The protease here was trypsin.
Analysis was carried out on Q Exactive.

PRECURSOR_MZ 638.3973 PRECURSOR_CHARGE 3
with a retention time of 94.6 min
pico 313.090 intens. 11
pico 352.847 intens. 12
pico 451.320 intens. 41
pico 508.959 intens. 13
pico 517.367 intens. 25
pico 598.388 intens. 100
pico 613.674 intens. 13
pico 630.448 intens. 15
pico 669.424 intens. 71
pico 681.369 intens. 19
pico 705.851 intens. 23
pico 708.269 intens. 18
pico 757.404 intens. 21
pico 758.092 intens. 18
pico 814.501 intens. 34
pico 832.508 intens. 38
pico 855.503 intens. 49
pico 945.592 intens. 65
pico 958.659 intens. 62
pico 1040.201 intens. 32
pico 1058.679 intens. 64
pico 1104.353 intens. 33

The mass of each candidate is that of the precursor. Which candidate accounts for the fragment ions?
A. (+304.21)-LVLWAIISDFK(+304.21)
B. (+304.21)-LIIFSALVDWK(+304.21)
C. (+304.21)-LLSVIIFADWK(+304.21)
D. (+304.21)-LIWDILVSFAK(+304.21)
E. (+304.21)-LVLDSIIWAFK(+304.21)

(+304.21)-LVLDSIIWAFK(+304.21), candidate E.

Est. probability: 99%
Annotation: y2 598.39; y3 669.42; b6 945.59; b7 1058.68; y4 855.50; y1 451.32; b5 832.51; b5-H2O 814.50; b2 517.37; b3 630.45